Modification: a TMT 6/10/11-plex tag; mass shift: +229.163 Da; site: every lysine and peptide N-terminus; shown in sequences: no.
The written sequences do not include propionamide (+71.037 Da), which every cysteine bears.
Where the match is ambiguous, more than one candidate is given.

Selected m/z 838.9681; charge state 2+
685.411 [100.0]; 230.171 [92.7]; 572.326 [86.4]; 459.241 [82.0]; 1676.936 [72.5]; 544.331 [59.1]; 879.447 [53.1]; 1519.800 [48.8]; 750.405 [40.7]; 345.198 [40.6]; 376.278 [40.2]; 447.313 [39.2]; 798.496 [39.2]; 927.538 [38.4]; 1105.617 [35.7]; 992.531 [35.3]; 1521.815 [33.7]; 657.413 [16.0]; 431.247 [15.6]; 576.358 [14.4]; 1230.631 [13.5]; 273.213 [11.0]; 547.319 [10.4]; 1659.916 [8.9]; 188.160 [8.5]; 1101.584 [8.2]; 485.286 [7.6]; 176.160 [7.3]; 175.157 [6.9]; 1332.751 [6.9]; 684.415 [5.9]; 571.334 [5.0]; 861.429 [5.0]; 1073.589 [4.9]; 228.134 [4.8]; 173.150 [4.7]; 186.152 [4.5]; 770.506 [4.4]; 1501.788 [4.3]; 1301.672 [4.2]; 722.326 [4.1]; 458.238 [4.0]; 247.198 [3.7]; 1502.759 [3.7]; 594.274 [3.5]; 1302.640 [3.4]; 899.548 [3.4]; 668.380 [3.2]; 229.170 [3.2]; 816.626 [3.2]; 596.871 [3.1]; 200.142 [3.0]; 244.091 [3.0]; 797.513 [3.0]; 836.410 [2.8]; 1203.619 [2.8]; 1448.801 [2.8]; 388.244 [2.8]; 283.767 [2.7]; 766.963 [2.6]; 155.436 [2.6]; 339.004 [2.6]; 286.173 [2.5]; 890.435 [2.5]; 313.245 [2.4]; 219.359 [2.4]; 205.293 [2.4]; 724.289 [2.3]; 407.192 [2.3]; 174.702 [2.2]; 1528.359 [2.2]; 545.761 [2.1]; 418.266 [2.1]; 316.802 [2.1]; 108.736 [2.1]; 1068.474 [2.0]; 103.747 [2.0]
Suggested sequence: DNILIECEAK
Confidence in the match: 99%
PTMs: only the fixed ones
Formula: C67[13C]8H127N15[15N]2O23S
Theoretical neutral mass: 1675.9221 Da
Cleavages seen: 9 of 9
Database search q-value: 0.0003
Species: Mus musculus
Measured neutral mass: 1675.922 Da
Residues the ladder does not order: none
What each peak is: 685.411 (b4) | 230.171 (cleaved tag) | 572.326 (b3) | 459.241 (b2) | 1676.936 (p) | 544.331 (a3) | 879.447 (y5) | 750.405 (y4) | 345.198 (b1) | 376.278 (y1) | 447.313 (y2) | 798.496 (b5) | 927.538 (b6) | 1105.617 (y7) | 992.531 (y6) | 657.413 (a4) | 431.247 (a2) | 576.358 (y3) | 1230.631 (b8) | 1101.584 (b7) | 1332.751 (y9) | 1073.589 (a7) | 228.134 (internal NI) | 1301.672 (b9) | 899.548 (a6) | 668.380 (b4-NH3) | 200.142 (internal NI-CO)

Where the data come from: The biological material was derived from Mus musculus. Conditions of this sample: material: brain myelin; mixed conditions: wild type and FA2H knockout at 6, 13 and 17 months. Proteins were cut into peptides with trypsin. What were the spectra measured on? LTQ Orbitrap Velos. These are deconvoluted peaks, so an ion of higher charge, the precursor included, can appear at its 1+ m/z.